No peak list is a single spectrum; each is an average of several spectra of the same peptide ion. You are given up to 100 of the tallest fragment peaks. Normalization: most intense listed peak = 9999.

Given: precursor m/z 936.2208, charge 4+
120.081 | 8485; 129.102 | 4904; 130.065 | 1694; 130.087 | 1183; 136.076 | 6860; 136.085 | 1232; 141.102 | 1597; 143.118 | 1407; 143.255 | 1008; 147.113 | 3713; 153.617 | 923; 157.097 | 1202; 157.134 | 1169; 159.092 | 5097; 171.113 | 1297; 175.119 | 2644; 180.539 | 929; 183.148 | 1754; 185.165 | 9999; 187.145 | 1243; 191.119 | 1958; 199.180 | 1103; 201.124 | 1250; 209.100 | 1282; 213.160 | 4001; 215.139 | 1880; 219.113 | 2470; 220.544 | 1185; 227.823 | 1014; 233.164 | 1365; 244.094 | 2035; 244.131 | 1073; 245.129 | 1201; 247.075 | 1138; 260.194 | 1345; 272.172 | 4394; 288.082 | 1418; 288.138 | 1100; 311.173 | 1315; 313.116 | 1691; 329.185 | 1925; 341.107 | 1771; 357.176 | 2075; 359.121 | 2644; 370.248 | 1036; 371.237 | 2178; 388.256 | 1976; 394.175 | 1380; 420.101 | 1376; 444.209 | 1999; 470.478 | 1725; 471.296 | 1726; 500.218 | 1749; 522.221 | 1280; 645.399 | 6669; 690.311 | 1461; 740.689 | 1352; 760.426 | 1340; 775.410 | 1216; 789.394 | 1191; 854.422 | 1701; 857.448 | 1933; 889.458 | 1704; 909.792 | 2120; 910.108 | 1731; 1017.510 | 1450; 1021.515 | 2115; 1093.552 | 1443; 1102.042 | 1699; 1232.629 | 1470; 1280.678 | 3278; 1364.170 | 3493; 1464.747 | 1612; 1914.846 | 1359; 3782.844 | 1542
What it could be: {"LVDN[+0.9840]GAIAFIPAPFLHAVRDEMVC[+57.0215]SQEN[+0.9840]GTVQIK": "good, 90%"}
Modified residues: deamidation on N4, carbamidomethylation on C24 and deamidation on N28
Molecular formula: C165H261N43O52S2
Monoisotopic mass: 3740.8542 Da
Share of listed intensity explained: 46%
Backbone bonds with an ion: 12 of 33
Order taken from the database: L1-V2, N4-G5, A6-I10, P11-P13, F14-S25, G29-V31
Explained peaks:
a2	185.17
imm(F)	120.08
y6	645.40
y1-18	129.10
b2	213.16
y1	147.11
y24^2	1364.17
b13	1280.68
internal DN[+0.9840]GA	359.12
y3-17	371.24
y24^3	909.79
internal N[+0.9840]GAI	357.18
internal N[+0.9840]GA	244.09
y3	388.26
internal TVQ	329.19
b5	500.22
y8	889.46
y31^4	854.42
y9	1017.51
internal DN[+0.9840]G	288.08
y2	260.19
y7	760.43
internal TVQ-18	311.17
y1-17	130.09
y3-18	370.25

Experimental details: The specimen is from Escherichia coli. Peptides were fragmented with HCD.